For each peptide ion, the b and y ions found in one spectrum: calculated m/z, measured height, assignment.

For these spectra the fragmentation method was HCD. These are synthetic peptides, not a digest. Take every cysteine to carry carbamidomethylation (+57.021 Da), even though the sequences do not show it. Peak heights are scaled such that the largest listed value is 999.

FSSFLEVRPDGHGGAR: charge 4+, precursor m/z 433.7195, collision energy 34
moz 175.119 height 268 ann y(1)
moz 235.108 height 177 ann b(2)
moz 249.133 height 44 ann y(5)(2+)
moz 277.643 height 99 ann y(6)(2+)
moz 341.181 height 36 ann y(10)(3+)
moz 360.199 height 196 ann y(4)
moz 383.683 height 44 ann y(8)(2+)
moz 384.195 height 67 ann y(11)(3+)
moz 421.890 height 108 ann y(12)(3+)
moz 470.913 height 80 ann y(13)(3+)
moz 477.233 height 50 ann b(13)(3+)
moz 511.268 height 622 ann y(10)(2+)
moz 554.279 height 198 ann y(6)
moz 575.789 height 820 ann y(11)(2+)
moz 632.331 height 999 ann y(12)(2+)
moz 705.865 height 259 ann y(13)(2+)
moz 749.381 height 69 ann y(14)(2+)
moz 766.359 height 123 ann y(8)

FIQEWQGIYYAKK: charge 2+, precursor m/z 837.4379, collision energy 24
moz 147.113 height 115 ann y(1)
moz 261.160 height 221 ann b(2)
moz 275.208 height 162 ann y(2)
moz 346.245 height 199 ann y(3)
moz 389.218 height 391 ann b(3)
moz 509.308 height 158 ann y(4)
moz 518.261 height 324 ann b(4)
moz 578.811 height 17 ann y(9)(2+)
moz 672.372 height 309 ann y(5)
moz 704.340 height 157 ann b(5)
moz 707.362 height 999 ann y(11)(2+)
moz 763.904 height 169 ann y(12)(2+)
moz 785.456 height 65 ann y(6)
moz 832.399 height 147 ann b(6)
moz 842.477 height 610 ann y(7)
moz 889.420 height 26 ann b(7)
moz 970.536 height 452 ann y(8)
moz 1002.504 height 103 ann b(8)
moz 1156.615 height 548 ann y(9)
moz 1165.568 height 79 ann b(9)
moz 1285.658 height 391 ann y(10)
moz 1328.631 height 28 ann b(10)
moz 1399.668 height 30 ann b(11)
moz 1413.716 height 237 ann y(11)

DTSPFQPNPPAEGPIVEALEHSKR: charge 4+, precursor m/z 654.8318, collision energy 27
moz 175.119 height 39 ann y(1)
moz 217.082 height 117 ann b(2)
moz 264.156 height 7 ann y(4)(2+)
moz 304.114 height 19 ann b(3)
moz 390.246 height 12 ann y(3)
moz 401.167 height 13 ann b(4)
moz 420.738 height 10 ann y(7)(2+)
moz 426.910 height 29 ann y(11)(3+)
moz 445.917 height 19 ann y(12)(3+)
moz 485.259 height 16 ann y(8)(2+)
moz 527.305 height 22 ann y(4)
moz 534.793 height 22 ann y(9)(2+)
moz 544.962 height 48 ann y(15)(3+)
moz 548.235 height 24 ann b(5)
moz 577.313 height 999 ann y(16)(3+)
moz 591.336 height 6 ann y(10)(2+)
moz 615.327 height 7 ann y(17)(3+)
moz 639.862 height 63 ann y(11)(2+)
moz 647.678 height 90 ann y(18)(3+)
moz 656.347 height 19 ann y(5)
moz 668.373 height 118 ann y(12)(2+)
moz 676.294 height 97 ann b(6)
moz 690.364 height 26 ann y(19)(3+)
moz 732.894 height 92 ann y(13)(2+)
moz 768.412 height 110 ann y(14)(2+)
moz 769.432 height 56 ann y(6)
moz 771.738 height 138 ann y(21)(3+)
moz 773.346 height 9 ann b(7)
moz 800.748 height 152 ann y(22)(3+)
moz 816.939 height 560 ann y(15)(2+)
moz 840.469 height 21 ann y(7)
moz 865.465 height 828 ann y(16)(2+)
moz 887.389 height 53 ann b(8)
moz 922.487 height 24 ann y(17)(2+)
moz 969.511 height 27 ann y(8)
moz 971.013 height 284 ann y(18)(2+)
moz 1068.580 height 16 ann y(9)
moz 1278.716 height 9 ann y(11)
moz 1335.738 height 9 ann y(12)

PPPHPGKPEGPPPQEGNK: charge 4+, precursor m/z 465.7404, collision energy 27
moz 147.113 height 29 ann y(1)
moz 195.113 height 33 ann b(2)
moz 215.116 height 76 ann b(4)(2+)
moz 318.177 height 112 ann y(3)
moz 332.175 height 182 ann b(10)(3+)
moz 336.669 height 41 ann y(6)(2+)
moz 364.526 height 999 ann b(11)(3+)
moz 385.196 height 87 ann y(7)(2+)
moz 396.877 height 864 ann b(12)(3+)
moz 429.224 height 414 ann b(4)
moz 429.228 height 414 ann b(13)(3+)
moz 433.722 height 138 ann y(8)(2+)
moz 447.220 height 215 ann y(4)
moz 462.233 height 50 ann y(9)(2+)
moz 469.248 height 44 ann b(9)(2+)
moz 471.914 height 110 ann b(14)(3+)
moz 477.912 height 425 ann y(14)(3+)
moz 497.759 height 324 ann b(10)(2+)
moz 514.928 height 34 ann b(15)(3+)
moz 546.285 height 366 ann b(11)(2+)
moz 555.950 height 45 ann y(16)(3+)
moz 575.278 height 160 ann y(5)
moz 575.280 height 160 ann y(11)(2+)
moz 583.299 height 37 ann b(6)
moz 588.301 height 337 ann y(17)(3+)
moz 594.812 height 64 ann b(12)(2+)
moz 667.839 height 46 ann y(13)(2+)
moz 672.331 height 734 ann y(6)
moz 707.367 height 30 ann b(14)(2+)
moz 716.365 height 124 ann y(14)(2+)
moz 769.384 height 323 ann y(7)

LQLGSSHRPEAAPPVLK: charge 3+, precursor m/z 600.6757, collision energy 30
moz 147.113 height 243 ann y(1)
moz 242.150 height 904 ann b(2)
moz 260.197 height 133 ann y(2)
moz 355.234 height 61 ann b(3)
moz 461.274 height 18 ann y(9)(2+)
moz 553.291 height 61 ann b(10)(2+)
moz 553.371 height 90 ann y(5)
moz 607.854 height 38 ann y(11)(2+)
moz 624.328 height 59 ann b(12)(2+)
moz 651.370 height 72 ann y(12)(2+)
moz 694.886 height 101 ann y(13)(2+)
moz 721.381 height 33 ann b(14)(2+)
moz 723.397 height 595 ann y(14)(2+)
moz 770.915 height 134 ann b(15)(2+)
moz 779.939 height 999 ann y(15)(2+)
moz 827.457 height 61 ann b(16)(2+)
moz 843.968 height 64 ann y(16)(2+)